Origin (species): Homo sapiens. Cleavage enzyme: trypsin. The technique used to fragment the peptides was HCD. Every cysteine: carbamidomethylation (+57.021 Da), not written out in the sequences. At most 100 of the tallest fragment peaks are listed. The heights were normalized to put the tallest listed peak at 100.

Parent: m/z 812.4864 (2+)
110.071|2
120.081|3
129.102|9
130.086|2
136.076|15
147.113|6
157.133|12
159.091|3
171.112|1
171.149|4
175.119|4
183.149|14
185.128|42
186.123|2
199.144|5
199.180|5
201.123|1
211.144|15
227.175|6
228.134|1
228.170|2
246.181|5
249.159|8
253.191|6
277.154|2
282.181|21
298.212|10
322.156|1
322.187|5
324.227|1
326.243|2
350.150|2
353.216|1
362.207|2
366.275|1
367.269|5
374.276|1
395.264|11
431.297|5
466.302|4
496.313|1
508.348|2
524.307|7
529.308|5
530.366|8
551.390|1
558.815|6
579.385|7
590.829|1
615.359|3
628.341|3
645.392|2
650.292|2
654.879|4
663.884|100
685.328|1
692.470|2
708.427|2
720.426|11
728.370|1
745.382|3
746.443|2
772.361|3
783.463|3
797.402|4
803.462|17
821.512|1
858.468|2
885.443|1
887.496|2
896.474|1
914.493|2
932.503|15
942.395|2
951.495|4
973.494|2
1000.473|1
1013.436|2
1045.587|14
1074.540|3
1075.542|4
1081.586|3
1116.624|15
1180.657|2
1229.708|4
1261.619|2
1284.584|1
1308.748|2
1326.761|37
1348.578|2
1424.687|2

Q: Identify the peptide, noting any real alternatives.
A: ALIPLALEGTDVGKVK, probability 0.99

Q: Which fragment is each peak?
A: 147.113 (y1), 246.181 (y2), 374.276 (y3), 431.297 (y4), 530.366 (y5), 645.392 (y6), 746.443 (y7), 803.462 (y8), 932.503 (y9), 1045.587 (y10), 1116.624 (y11), 558.815 (y11^2), 1229.708 (y12), 615.359 (y12^2), 1326.761 (y13), 663.884 (y13^2), 720.426 (y14^2), 185.128 (b2), 298.212 (b3), 395.264 (b4), 508.348 (b5), 579.385 (b6), 692.470 (b7), 821.512 (b8), 129.102 (y1-H2O), 130.086 (y1-NH3), 228.170 (y2-H2O), 914.493 (y9-H2O), 1308.748 (y13-H2O), 654.879 (y13-H2O^2), 157.133 (a2), 367.269 (a4), 551.390 (a6), 183.149 (internal IP-CO), 186.123 (internal GK), 199.180 (internal LI-CO), 211.144 (internal IP), 227.175 (internal LI), 282.181 (internal PLA), 324.227 (internal LIP), 524.307 (internal PLALE)

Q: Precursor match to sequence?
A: Computed m/z 812.4876, giving -1.5 ppm error.

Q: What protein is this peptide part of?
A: Protein unc-45 homolog B (UNC45B, Q8IWX7), residues 678 to 693.